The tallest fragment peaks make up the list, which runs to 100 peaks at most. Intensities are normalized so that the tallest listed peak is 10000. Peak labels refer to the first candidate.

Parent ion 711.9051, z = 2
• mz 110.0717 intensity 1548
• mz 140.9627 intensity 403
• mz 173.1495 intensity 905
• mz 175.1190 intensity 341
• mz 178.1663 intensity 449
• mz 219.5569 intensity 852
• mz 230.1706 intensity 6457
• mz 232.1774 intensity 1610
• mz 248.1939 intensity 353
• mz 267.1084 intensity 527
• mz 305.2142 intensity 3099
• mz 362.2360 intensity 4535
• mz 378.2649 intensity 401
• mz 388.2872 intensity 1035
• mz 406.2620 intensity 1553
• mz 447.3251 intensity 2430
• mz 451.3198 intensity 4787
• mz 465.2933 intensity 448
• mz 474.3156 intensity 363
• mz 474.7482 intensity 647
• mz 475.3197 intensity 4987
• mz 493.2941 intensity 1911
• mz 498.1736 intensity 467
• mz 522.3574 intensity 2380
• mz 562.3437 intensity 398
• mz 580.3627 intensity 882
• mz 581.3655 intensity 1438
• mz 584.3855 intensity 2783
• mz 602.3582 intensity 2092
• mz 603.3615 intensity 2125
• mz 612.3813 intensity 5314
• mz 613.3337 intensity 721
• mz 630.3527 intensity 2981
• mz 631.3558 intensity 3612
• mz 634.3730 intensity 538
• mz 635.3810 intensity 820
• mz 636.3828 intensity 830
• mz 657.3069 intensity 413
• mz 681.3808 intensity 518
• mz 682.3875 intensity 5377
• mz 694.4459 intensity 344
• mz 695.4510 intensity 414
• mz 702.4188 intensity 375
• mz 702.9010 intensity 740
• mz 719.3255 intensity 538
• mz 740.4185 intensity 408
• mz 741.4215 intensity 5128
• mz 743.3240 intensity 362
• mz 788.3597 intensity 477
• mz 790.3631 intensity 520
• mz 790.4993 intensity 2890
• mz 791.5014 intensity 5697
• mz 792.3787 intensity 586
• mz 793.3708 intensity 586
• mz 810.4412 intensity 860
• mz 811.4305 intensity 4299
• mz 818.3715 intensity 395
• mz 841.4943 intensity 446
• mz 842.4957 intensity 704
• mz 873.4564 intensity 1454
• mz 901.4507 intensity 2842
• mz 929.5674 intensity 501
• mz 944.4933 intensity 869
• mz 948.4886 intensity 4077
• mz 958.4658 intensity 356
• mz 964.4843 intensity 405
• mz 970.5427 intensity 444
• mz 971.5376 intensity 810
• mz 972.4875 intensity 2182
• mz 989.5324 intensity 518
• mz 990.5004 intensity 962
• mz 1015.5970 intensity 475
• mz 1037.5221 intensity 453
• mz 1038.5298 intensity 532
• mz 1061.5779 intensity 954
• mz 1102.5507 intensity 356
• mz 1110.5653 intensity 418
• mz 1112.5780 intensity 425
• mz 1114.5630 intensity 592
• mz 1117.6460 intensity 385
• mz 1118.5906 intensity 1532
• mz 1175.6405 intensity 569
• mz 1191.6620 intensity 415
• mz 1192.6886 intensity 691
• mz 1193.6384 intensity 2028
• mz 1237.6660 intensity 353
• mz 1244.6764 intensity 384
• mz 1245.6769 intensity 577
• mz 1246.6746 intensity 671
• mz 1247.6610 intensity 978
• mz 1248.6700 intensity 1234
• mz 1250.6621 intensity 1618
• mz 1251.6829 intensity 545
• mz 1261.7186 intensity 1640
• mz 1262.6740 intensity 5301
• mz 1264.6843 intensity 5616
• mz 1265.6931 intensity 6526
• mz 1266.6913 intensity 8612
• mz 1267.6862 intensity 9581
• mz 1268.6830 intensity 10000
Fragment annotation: 682.3875 [y3] | 612.3813 [b3] | 741.4215 [b4] | 475.3197 [b2] | 451.3198 [y1] | 362.2360 [b1] | 811.4305 [y4] | 948.4886 [y5] | 305.2142 [whole tag] | 901.4507 [b5] | 584.3855 [a3] | 447.3251 [a2] | 522.3574 [y2] | 972.4875 [b6] | 110.0717 [Imm-H] | 873.4564 [a5] | 1061.5779 [y6] | 944.4933 [a6] | 702.9010 [parent-H2O^2] | 474.7482 [y5^2] | 498.1736 [int HEC(cam)A]
Possible identities: {"(tmtpro)-GLHEC(cam)AK(tmtpro)": "99%"}
Modified residues: a TMTpro tag on the N-terminus, carbamidomethylation on C5 and a TMTpro tag on K7
Monoisotopic mass: 1421.7946 Da
Error: +0.7 ppm
Explained intensity: 34%
Cleavages seen: 6 of 6
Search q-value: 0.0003
Measured neutral mass: 1421.796 Da

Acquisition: Sampled organism(s): Arabidopsis thaliana. Protease used: trypsin. MS instrument: Q Exactive HF | fragmentation: HCD.